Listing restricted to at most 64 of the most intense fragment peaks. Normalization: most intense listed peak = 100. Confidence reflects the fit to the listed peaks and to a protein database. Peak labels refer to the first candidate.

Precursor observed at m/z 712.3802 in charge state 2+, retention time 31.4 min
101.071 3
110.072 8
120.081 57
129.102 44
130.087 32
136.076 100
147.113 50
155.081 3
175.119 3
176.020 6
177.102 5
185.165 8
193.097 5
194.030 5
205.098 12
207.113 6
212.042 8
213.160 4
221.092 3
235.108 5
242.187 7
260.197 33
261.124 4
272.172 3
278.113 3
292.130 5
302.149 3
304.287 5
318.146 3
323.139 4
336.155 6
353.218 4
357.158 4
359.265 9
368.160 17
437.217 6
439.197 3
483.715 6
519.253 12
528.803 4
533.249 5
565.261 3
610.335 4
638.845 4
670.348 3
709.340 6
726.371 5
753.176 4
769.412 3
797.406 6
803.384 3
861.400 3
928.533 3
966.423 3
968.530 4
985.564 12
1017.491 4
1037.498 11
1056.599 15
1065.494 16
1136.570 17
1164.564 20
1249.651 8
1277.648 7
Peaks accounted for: 147.113 [y1], 260.197 [y2], 359.265 [y3], 928.533 [y8], 985.564 [y9], 1056.599 [y10], 528.803 [y10^2+], 610.335 [y11^2+], 638.845 [y12^2+], 205.098 [b2], 368.160 [b3], 439.197 [b4], 709.340 [b7], 966.423 [b9], 483.715 [b9^2+], 1065.494 [b10], 533.249 [b10^2+], 1164.564 [b11], 1277.648 [b12], 129.102 [y1-18], 130.087 [y1-17], 242.187 [y2-18], 968.530 [y9-17], 177.102 [a2], 1037.498 [a10], 1136.570 [a11], 1249.651 [a12], 185.165 [internal-VL-28], 193.097 [internal-GY-28], 207.113 [internal-YA-28], 213.160 [internal-VL], 221.092 [internal-GY], 235.108 [internal-YA], 292.130 [internal-GYA], 357.158 [internal-PC(cam)V], 120.081 [F immonium], 136.076 [Y immonium]
Top hit: FGYAGGRPC(cam)VVLK
How sure: 99%
Other possibilities: none found
Modified residues: carbamidomethylation on C9
Chemical formula: C65H102N18O16S
Calculated mass: 1422.7442 Da
Matched intensity: 82%
Measured neutral mass: 1422.746 Da

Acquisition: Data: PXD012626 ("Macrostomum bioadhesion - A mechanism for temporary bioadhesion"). The sample material stems from Macrostomum lignano. Sample details: strain: DV1. Digest: trypsin. Precursors were fragmented using HCD; instrument: Q Exactive.